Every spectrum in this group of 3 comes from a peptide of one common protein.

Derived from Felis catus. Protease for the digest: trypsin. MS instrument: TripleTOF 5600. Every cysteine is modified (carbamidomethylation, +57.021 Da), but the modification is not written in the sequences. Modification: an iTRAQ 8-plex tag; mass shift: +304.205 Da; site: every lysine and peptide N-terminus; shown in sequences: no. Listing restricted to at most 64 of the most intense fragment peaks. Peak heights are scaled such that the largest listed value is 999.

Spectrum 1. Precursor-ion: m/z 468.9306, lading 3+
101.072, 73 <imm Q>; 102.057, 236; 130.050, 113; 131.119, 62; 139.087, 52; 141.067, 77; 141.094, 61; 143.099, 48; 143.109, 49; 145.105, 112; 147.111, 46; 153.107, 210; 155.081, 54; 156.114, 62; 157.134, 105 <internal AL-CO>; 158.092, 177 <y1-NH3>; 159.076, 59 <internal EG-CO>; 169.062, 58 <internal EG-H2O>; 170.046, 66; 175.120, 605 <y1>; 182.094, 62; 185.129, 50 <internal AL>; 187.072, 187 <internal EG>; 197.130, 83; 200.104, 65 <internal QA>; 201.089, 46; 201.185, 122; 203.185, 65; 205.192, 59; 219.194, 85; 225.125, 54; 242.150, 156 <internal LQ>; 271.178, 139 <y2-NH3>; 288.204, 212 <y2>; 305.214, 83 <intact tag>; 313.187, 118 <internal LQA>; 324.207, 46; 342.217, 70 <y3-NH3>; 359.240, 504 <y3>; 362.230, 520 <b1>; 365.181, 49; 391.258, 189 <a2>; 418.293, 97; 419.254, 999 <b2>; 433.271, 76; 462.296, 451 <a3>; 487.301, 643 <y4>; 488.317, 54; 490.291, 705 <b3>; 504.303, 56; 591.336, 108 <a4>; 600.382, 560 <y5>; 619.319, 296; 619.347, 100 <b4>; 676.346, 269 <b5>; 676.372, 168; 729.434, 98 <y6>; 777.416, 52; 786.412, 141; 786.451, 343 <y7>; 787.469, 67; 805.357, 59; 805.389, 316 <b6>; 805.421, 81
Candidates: {"GGAEGELQALR": "very strong"}

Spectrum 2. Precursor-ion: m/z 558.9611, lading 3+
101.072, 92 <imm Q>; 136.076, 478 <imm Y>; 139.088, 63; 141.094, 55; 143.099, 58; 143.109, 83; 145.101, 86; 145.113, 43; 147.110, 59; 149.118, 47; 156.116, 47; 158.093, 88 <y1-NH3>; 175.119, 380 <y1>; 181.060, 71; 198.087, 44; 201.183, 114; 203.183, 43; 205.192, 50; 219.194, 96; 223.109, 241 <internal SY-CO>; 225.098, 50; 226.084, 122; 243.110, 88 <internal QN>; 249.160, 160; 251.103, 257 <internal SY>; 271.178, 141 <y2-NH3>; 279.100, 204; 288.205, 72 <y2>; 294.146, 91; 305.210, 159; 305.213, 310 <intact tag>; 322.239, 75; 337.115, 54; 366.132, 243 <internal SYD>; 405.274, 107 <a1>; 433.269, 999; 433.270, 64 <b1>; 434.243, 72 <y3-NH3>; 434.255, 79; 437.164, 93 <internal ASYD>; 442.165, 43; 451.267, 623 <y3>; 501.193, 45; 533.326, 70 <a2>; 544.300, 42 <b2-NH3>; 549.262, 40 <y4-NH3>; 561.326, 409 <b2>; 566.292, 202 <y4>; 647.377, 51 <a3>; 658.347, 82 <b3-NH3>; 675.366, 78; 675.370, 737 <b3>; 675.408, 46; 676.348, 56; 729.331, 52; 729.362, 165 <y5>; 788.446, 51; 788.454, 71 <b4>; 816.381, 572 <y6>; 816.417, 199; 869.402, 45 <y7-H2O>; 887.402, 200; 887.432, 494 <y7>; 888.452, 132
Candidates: {"QQNLASYDYIR": "very strong"}

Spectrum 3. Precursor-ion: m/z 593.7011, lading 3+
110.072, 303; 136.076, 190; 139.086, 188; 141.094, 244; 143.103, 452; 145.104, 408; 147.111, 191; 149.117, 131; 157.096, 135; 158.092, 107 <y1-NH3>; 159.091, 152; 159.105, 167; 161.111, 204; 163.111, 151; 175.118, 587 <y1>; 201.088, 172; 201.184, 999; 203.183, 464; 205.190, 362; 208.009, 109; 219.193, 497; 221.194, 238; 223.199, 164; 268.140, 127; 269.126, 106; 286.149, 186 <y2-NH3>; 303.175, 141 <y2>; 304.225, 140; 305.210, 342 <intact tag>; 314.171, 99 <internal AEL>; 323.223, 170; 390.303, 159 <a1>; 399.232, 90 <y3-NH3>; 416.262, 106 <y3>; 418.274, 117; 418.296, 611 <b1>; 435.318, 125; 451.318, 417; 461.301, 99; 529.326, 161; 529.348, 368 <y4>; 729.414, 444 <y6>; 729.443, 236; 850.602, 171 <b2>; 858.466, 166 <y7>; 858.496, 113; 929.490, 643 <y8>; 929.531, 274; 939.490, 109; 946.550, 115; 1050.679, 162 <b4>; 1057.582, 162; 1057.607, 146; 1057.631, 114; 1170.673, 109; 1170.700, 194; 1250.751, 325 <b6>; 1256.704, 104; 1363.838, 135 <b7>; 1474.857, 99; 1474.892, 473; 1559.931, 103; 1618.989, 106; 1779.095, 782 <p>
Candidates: {"LKAEAELLQR": "very strong"}

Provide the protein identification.
Plectin (PYGM, A0ABI7VTX6).